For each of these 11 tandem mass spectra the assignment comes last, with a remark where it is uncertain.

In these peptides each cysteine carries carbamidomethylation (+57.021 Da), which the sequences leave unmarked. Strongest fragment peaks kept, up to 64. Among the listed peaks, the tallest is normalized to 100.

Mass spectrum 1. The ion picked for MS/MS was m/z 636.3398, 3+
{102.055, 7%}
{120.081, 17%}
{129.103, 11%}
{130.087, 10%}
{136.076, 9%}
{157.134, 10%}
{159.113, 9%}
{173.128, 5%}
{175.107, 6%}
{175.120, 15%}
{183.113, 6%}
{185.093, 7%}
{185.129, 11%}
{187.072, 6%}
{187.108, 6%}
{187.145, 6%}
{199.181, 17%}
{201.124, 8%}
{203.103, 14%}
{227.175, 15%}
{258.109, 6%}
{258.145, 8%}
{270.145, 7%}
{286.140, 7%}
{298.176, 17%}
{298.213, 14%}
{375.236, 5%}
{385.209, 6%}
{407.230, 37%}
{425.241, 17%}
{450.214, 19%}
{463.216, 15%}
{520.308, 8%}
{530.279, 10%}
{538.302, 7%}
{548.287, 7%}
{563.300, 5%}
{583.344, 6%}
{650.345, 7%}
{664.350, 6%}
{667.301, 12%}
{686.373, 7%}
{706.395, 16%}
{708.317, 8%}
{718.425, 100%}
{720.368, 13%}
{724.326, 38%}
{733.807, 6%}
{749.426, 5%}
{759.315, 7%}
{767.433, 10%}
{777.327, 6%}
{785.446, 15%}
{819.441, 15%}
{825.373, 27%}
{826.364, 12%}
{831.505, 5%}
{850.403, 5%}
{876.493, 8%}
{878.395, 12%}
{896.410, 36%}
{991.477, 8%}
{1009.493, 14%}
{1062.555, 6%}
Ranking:
  TTILADAVILATGGFSNDK (99%)
Calculated monoisotopic mass: 1906.0048 Da | Mass error: -3.8 ppm | Order not fixed by the main ion series: I3-A7, G14-F15, S16-K19
Fragment matches: imm. F at 120.081 | y1-H2O+ at 129.103 | y1-NH3+ at 130.087 | a2+ at 175.107 | b2-H2O+ at 185.093 | b2+ at 203.103 | int(ADA) at 258.109 | int(DAV) at 286.140 | b3-H2O+ at 298.176 | int(ILA) at 298.213 | y4+ at 463.216 | y6+ at 667.301 | b7+ at 686.373 | y7+ at 724.326 | b8-H2O+ at 767.433 | b8+ at 785.446 | y8+ at 825.373 | y9-H2O+ at 878.395 | y9+ at 896.410 | y10-H2O+ at 991.477 | y10+ at 1009.493

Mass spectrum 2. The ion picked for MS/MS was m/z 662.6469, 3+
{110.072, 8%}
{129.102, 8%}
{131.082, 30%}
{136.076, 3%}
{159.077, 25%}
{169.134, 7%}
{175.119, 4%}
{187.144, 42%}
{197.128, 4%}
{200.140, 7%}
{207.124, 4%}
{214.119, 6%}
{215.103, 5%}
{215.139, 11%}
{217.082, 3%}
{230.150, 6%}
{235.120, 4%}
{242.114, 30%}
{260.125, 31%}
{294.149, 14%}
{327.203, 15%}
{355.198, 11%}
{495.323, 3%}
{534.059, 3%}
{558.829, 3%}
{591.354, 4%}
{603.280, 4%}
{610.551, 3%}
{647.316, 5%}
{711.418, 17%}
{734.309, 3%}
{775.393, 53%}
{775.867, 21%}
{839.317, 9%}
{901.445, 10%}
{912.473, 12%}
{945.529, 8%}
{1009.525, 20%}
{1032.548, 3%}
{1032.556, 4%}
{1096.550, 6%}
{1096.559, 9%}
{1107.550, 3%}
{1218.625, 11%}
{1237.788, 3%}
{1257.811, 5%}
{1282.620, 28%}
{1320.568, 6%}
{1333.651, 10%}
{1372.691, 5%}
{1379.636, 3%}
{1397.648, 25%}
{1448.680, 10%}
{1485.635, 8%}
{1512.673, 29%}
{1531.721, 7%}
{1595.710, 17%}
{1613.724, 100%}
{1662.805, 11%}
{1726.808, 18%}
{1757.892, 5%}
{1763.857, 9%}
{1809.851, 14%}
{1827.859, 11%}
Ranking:
  SATITDDGESPHPLRDM(ox)K (99%)
Calculated monoisotopic mass: 1984.9160 Da | Mass error: +1.4 ppm | Protein match: Elongation factor 2 (Tb10.70.2650, Q38BE4) | Protein positions: 467-484 | Order not fixed by the main ion series: S1-A2, G8-E9, H12-D16, M17-K18
Fragment matches: imm. H at 110.072 | y1-H2O+ at 129.102 | a2+ at 131.082 | b2+ at 159.077 | int(TI-CO) at 187.144 | int(TI-H2O) at 197.128 | int(PH-CO) at 207.124 | int(TI) at 215.139 | int(TD) at 217.082 | y2-CH4SO+ at 230.150 | int(PH) at 235.120 | b3-H2O+ at 242.114 | b3+ at 260.125 | y2+ at 294.149 | b4-H2O+ at 355.198 | y6-CH4SO+ at 711.418 | y7+ at 912.473 | y8-CH4SO+ at 945.529 | y8+ at 1009.525 | y9-CH4SO+ at 1032.556 | y9+ at 1096.559 | y11-CH4SO+ at 1218.625 | y11+ at 1282.620 | y12-CH4SO+ at 1333.651 | y12-H2O+ at 1379.636 | y12+ at 1397.648 | y13-CH4SO+ at 1448.680 | y13+ at 1512.673 | y14-H2O+ at 1595.710 | y14+ at 1613.724 | y15-CH4SO+ at 1662.805 | y15+ at 1726.808 | y16-CH4SO+ at 1763.857 | y16-H2O+ at 1809.851 | y16+ at 1827.859

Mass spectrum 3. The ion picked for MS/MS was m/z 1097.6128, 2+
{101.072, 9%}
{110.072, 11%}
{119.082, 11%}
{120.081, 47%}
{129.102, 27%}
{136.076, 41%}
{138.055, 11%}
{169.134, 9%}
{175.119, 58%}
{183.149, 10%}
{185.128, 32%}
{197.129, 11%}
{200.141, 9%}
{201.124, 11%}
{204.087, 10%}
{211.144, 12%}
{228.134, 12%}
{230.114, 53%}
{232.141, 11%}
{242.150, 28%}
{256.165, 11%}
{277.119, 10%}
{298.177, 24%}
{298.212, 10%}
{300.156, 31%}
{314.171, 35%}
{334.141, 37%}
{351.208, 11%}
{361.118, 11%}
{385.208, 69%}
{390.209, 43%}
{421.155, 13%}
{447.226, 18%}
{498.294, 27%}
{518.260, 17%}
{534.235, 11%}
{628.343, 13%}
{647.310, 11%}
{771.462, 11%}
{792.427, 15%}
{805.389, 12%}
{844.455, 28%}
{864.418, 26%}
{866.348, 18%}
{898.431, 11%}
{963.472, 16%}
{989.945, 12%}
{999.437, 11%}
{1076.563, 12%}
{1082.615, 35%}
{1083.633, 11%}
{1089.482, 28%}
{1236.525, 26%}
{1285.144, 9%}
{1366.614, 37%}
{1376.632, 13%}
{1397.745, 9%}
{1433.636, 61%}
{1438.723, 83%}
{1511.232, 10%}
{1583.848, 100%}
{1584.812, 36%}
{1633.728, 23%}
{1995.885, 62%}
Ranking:
  ALAEILPSQNSLLSLNIAGNR (90%)
Calculated monoisotopic mass: 2193.2117 Da | Mass error: -0.3 ppm | Protein match: Leucine-rich repeat protein (LRRP) (Tb05.3C6.260, Q582D8) | Protein positions: 378-398 | Order not fixed by the main ion series: A1-L2, P7-L13, S14-N20
Fragment matches: imm. Q at 101.072 | y1+ at 175.119 | b2+ at 185.128 | int(IAG) at 242.150 | b3+ at 256.165 | int(LPS) at 298.177 | int(LAE) at 314.171 | b4+ at 385.208 | b5+ at 498.294 | y15++ at 792.427 | y8+ at 844.455 | y15+ at 1583.848

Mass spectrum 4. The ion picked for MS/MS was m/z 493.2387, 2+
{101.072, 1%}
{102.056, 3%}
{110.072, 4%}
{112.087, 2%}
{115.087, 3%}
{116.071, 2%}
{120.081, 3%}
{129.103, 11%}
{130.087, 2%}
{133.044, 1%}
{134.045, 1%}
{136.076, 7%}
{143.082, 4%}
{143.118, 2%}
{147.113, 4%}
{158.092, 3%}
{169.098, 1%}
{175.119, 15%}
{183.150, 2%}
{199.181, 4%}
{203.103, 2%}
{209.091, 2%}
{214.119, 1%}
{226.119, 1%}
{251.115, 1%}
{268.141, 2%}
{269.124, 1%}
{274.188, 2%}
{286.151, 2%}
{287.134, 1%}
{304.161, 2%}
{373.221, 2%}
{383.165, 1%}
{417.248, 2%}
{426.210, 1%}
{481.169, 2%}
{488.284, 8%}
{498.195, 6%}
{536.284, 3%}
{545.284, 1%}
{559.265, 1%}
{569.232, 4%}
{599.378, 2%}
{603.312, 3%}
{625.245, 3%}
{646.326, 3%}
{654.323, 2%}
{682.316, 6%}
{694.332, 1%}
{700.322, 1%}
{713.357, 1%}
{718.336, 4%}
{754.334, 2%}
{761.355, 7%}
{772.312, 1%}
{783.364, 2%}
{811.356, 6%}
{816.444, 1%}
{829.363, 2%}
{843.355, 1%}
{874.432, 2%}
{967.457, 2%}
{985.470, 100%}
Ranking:
  (pyro)-QRDDALER (99%)
Calculated monoisotopic mass: 984.4625 Da | Mass error: +0.4 ppm | Protein match: Kinesin-like protein (Tb08.26A17.630, Q57XC6) | Protein positions: 598-605 | Order not fixed by the main ion series: none
Fragment matches: imm. Q at 101.072 | imm. E at 102.056 | imm. R-NH3 at 112.087 | y1-NH3+ at 158.092 | y1+ at 175.119 | b2-NH3+ at 251.115 | b2+ at 268.141 | y2-H2O+ at 286.151 | y2-NH3+ at 287.134 | y2+ at 304.161 | b3+ at 383.165 | y3+ at 417.248 | b4-NH3+ at 481.169 | y4+ at 488.284 | b4+ at 498.195 | b5+ at 569.232 | y5+ at 603.312 | a6+ at 654.323 | b6+ at 682.316 | y6-H2O+ at 700.322 | y6+ at 718.336 | a7+ at 783.364 | b7+ at 811.356 | y7+ at 874.432 | precursor+ at 985.470

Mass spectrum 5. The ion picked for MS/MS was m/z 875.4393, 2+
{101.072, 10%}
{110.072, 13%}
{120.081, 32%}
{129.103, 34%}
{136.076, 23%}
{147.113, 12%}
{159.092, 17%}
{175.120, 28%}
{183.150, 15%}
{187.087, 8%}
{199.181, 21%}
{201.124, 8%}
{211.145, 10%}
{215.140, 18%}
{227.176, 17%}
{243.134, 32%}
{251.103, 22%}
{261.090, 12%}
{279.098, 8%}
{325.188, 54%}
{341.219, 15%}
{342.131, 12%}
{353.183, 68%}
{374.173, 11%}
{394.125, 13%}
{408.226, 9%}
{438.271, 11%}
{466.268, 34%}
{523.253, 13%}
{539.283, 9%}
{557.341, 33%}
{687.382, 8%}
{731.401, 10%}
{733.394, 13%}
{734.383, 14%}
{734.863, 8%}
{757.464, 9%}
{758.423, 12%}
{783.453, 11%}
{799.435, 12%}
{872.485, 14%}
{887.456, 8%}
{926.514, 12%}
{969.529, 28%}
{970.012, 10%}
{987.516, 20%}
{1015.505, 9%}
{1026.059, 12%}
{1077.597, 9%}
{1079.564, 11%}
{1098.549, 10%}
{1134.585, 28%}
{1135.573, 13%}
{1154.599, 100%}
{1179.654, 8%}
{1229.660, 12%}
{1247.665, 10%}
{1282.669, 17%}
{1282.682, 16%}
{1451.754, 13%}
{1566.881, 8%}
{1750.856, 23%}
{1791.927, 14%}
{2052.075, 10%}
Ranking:
  IEMELFDDTVPITAR (99%)
Calculated monoisotopic mass: 1748.8655 Da | Mass error: -0.8 ppm | Protein match: Peptidyl-prolyl cis-trans isomerase (Tb07.8P12.370, Q57U26) | Protein positions: 67-81 | Order not fixed by the main ion series: I1-E2, T9-V10, P11-A14
Fragment matches: imm. F at 120.081 | y1+ at 175.120 | a2+ at 215.140 | b2+ at 243.134 | b3+ at 374.173 | y5+ at 557.341 | y7+ at 757.464 | y8+ at 872.485 | y9+ at 987.516 | y10+ at 1134.585 | y11-H2O+ at 1229.660 | y11+ at 1247.665

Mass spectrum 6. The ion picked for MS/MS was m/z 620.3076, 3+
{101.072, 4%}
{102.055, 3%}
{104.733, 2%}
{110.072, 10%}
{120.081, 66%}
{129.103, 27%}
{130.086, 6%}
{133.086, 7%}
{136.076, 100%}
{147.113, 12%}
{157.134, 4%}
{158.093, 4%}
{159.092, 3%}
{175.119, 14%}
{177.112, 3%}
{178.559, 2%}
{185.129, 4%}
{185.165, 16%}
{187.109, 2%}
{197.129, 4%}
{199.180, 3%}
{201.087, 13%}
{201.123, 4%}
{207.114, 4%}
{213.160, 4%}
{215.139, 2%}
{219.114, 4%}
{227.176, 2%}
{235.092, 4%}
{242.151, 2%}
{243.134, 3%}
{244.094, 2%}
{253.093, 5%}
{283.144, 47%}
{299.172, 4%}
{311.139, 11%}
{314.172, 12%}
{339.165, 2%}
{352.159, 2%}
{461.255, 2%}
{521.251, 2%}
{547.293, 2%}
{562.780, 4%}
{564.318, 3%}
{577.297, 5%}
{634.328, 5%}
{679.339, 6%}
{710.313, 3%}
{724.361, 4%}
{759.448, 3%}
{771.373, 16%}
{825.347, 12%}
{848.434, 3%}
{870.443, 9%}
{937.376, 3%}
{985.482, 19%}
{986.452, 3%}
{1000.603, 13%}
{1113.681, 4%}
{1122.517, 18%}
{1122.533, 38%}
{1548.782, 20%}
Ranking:
  YFAELIHDVFAQYSR (99%)
Calculated monoisotopic mass: 1857.9050 Da | Mass error: -2.2 ppm | Protein match: AMP deaminase (Tb09.211.1320, Q38E23) | Protein positions: 923-937 | Order not fixed by the main ion series: A3-I6, F10-S14
Fragment matches: imm. Q at 101.072 | imm. E at 102.055 | imm. H at 110.072 | imm. F at 120.081 | imm. Y at 136.076 | y1-NH3+ at 158.093 | y1+ at 175.119 | int(LI-CO) at 199.180 | int(AE) at 201.087 | int(EL-CO) at 215.139 | int(FA) at 219.114 | int(LI) at 227.176 | int(EL) at 243.134 | int(HD) at 253.093 | a2+ at 283.144 | b2+ at 311.139 | int(AEL) at 314.172 | int(HDV) at 352.159 | y6+ at 771.373 | y14++ at 848.434 | y7+ at 870.443 | y8+ at 985.482 | y9+ at 1122.533 | y13+ at 1548.782

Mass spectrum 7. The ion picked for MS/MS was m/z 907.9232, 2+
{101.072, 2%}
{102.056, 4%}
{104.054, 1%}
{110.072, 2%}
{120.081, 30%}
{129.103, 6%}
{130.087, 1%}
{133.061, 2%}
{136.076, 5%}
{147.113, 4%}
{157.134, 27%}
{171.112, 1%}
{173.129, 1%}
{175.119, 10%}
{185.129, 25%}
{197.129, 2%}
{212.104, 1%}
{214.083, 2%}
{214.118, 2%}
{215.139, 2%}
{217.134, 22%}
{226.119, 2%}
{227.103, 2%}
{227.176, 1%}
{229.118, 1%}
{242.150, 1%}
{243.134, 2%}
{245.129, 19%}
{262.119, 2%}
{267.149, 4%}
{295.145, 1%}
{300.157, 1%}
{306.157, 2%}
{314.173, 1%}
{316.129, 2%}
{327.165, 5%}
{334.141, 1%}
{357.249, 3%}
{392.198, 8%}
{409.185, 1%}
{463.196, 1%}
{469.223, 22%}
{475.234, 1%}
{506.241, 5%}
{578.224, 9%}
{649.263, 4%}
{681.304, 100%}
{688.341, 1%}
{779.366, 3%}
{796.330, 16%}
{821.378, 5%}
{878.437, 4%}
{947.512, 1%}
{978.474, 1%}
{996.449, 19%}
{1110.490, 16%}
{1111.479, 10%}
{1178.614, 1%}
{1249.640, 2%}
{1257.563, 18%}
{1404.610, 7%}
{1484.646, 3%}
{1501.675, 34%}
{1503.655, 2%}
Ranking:
  ALEPFFNSLDPDYMR (99%)
Calculated monoisotopic mass: 1813.8345 Da | Mass error: -1.5 ppm | Protein match: H(+)-transporting two-sector ATPase (Tb04.5E12.370, Q580D6) | Protein positions: 455-469 | Order not fixed by the main ion series: A1-L2, S8-L9, P11-D12
Fragment matches: imm. E at 102.056 | imm. M at 104.054 | imm. F at 120.081 | imm. Y at 136.076 | a2+ at 157.134 | y1+ at 175.119 | b2+ at 185.129 | int(LE-CO) at 215.139 | int(PF-CO) at 217.134 | int(EP) at 227.103 | int(LD) at 229.118 | int(LE) at 243.134 | int(PF) at 245.129 | int(FN) at 262.119 | int(FF-CO) at 267.149 | int(FF) at 295.145 | y2+ at 306.157 | b3+ at 314.173 | int(PFF) at 392.198 | int(FFN) at 409.185 | y3+ at 469.223 | int(PFFN) at 506.241 | y5+ at 681.304 | y6+ at 796.330 | y8+ at 996.449 | y9+ at 1110.490 | y10+ at 1257.563 | y11+ at 1404.610 | y12-NH3+ at 1484.646 | y12+ at 1501.675

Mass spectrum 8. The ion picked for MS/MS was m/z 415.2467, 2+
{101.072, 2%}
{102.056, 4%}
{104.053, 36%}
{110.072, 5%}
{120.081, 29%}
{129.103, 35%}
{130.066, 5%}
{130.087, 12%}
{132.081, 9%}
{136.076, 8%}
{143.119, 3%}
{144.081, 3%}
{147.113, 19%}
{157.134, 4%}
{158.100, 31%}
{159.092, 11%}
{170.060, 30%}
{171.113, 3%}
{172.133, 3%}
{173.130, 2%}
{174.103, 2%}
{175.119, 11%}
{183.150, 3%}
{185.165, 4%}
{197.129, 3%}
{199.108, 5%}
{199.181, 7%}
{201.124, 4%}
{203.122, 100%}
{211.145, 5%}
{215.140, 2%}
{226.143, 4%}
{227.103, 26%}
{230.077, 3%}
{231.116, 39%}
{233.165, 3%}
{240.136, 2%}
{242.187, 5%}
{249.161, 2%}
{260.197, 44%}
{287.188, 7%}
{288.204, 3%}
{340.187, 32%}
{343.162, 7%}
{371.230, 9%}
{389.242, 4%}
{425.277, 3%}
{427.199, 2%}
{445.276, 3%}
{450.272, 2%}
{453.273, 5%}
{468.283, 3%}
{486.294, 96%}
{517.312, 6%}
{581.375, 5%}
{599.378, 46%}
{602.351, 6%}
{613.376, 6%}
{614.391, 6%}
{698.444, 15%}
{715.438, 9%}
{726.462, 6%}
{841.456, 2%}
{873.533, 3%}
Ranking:
  MVIPELK (99%)
Calculated monoisotopic mass: 828.4779 Da | Mass error: +1.1 ppm | Order not fixed by the main ion series: none
Fragment matches: imm. E at 102.056 | imm. M at 104.053 | y1-H2O+ at 129.103 | y1-NH3+ at 130.087 | y1+ at 147.113 | int(IP-CO) at 183.150 | int(PE-CO) at 199.108 | a2+ at 203.122 | int(IP) at 211.145 | int(PE) at 227.103 | b2+ at 231.116 | y2-H2O+ at 242.187 | y2+ at 260.197 | int(IPE) at 340.187 | y3-H2O+ at 371.230 | y3+ at 389.242 | int(IPEL) at 453.273 | y4-H2O+ at 468.283 | y4+ at 486.294 | y5+ at 599.378 | y6+ at 698.444

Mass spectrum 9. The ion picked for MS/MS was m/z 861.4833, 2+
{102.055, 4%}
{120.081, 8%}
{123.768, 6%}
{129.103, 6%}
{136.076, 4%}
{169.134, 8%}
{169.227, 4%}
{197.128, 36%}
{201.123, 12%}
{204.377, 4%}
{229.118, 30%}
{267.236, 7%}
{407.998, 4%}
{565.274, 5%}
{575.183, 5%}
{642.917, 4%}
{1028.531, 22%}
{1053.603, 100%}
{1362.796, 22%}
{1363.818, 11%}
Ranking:
  EVMPVLPLQALLGGER (60%)
Fragment matches: a1+ at 102.055 | int(PV-CO) at 169.134 | int(PV) at 197.128 | a2+ at 201.123 | b2+ at 229.118 | y10+ at 1053.603 | y13+ at 1362.796

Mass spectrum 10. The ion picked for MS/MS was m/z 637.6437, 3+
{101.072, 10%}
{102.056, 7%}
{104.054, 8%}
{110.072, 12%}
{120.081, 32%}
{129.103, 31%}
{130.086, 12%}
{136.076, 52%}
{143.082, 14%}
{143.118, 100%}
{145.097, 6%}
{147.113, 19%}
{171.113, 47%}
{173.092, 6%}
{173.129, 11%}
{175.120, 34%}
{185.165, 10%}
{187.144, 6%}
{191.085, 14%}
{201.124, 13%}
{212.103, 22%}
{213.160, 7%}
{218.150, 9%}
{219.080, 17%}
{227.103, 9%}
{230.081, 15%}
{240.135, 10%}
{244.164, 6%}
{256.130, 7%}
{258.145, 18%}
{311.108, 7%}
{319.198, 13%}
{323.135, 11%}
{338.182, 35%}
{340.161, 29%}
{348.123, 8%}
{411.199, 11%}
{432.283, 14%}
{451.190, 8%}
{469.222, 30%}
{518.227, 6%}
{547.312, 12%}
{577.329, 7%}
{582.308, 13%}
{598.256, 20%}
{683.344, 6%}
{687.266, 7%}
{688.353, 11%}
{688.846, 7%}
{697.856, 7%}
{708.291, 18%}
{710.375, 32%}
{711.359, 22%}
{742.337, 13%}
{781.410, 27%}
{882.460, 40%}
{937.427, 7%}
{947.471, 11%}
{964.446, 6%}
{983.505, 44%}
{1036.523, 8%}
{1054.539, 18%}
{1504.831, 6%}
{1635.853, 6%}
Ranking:
  AVSMEPNQATTAYDLTAK (99%)
Calculated monoisotopic mass: 1909.9091 Da | Mass error: +0.1 ppm | Order not fixed by the main ion series: A1-V2, M4-E5, P6-Q8
Fragment matches: imm. Q at 101.072 | imm. E at 102.056 | imm. M at 104.054 | y1-H2O+ at 129.103 | y1-NH3+ at 130.086 | imm. Y at 136.076 | a2+ at 143.118 | int(AT-CO) at 145.097 | y1+ at 147.113 | b2+ at 171.113 | int(AT) at 173.092 | int(SM-CO) at 191.085 | y2-NH3+ at 201.124 | int(PN) at 212.103 | y2+ at 218.150 | int(SM) at 219.080 | int(EP) at 227.103 | b3-H2O+ at 240.135 | b3+ at 258.145 | y3+ at 319.198 | int(PNQ) at 340.161 | int(SME) at 348.123 | int(PNQA) at 411.199 | y4+ at 432.283 | b5+ at 518.227 | y5+ at 547.312 | y13-H2O++ at 688.353 | y13-NH3++ at 688.846 | y6+ at 710.375 | y7+ at 781.410 | y8+ at 882.460 | y9+ at 983.505 | y10-H2O+ at 1036.523 | y10+ at 1054.539

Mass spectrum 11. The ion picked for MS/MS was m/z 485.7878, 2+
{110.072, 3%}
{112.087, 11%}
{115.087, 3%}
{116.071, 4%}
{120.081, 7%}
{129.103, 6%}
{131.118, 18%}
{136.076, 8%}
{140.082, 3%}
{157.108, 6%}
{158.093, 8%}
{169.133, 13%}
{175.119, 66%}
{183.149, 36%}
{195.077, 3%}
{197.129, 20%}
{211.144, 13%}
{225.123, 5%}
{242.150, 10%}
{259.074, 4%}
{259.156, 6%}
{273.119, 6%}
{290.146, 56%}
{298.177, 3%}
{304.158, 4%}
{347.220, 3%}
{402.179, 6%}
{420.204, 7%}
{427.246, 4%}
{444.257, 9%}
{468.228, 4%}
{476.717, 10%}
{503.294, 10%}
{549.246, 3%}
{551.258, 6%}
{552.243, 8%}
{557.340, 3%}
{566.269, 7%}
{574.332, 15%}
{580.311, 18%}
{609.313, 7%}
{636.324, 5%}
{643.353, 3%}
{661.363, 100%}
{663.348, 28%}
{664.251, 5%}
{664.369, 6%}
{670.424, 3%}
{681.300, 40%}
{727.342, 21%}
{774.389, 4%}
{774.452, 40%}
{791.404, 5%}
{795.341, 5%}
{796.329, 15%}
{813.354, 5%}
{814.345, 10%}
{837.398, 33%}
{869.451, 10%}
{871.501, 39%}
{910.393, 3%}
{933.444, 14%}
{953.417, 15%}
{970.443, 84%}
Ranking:
  VPISASAVAR (99%)
Calculated monoisotopic mass: 969.5607 Da | Mass error: +0.3 ppm | Protein match: ribose-phosphate diphosphokinase (Tb10.6k15.0970, Q38A32) | Protein positions: 125-134 | Order not fixed by the main ion series: S6-A9
Fragment matches: imm. R-NH3 at 112.087 | y1-H2O+ at 157.108 | y1-NH3+ at 158.093 | a2+ at 169.133 | y1+ at 175.119 | b2+ at 197.129 | int(AVA) at 242.150 | int(PIS) at 298.177 | y9-H2O++ at 427.246 | y5+ at 503.294 | y6+ at 574.332 | y7-H2O+ at 643.353 | y7+ at 661.363 | y8+ at 774.452 | y9+ at 871.501

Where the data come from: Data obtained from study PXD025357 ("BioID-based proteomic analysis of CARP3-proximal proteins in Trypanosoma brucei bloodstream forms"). The material is from Trypanosoma brucei. Protease used: trypsin. Mass spectrometer: Q Exactive. The peak lists were processed by MaxQuant, which moves fragments of known charge to their 1+ m/z.